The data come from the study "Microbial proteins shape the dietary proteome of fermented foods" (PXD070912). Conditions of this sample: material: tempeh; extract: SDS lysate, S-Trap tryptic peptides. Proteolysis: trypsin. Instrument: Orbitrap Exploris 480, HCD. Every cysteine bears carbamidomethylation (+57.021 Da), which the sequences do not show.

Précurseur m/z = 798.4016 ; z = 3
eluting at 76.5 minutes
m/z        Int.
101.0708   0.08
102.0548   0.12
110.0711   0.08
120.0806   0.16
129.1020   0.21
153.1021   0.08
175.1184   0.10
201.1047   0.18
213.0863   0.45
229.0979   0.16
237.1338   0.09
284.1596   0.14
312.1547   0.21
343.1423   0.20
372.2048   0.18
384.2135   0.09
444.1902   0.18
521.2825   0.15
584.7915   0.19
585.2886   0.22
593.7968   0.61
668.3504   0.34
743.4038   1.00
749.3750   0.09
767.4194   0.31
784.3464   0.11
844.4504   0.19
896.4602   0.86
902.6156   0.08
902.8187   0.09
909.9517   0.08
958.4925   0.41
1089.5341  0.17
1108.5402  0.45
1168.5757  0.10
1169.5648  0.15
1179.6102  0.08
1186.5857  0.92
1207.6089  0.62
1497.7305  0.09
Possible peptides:
#1 HVVGQFVEPDVPMNTPGTALER - firm, 99%
PTMs: none | Monoisotopic mass: 2392.1845 Da | Matched intensity: 92% | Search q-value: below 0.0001 | Neutral mass: 2392.183 Da
What each peak is:
imm Q 101.0708
imm E 102.0548
imm H 110.0711
imm F 120.0806
y1 175.1184
internal-PM-28 201.1047
internal-PD 213.0863
internal-PM 229.0979
b2 237.1338
internal-PDV 312.1547
internal-PMN 343.1423
y7^2+ 372.2048
b7^2+ 384.2135
internal-PMNT 444.1902
b5 521.2825
y11-18^2+ 584.7915
y11-17^2+ 585.2886
y11^2+ 593.7968
b6 668.3504
y7 743.4038
y14^2+ 749.3750
b7 767.4194
y8 844.4504
b8 896.4602
y9 958.4925
y10 1089.5341
b10 1108.5402
y11-18 1168.5757
y11-17 1169.5648
a11 1179.6102
y11 1186.5857
b11 1207.6089
y14 1497.7305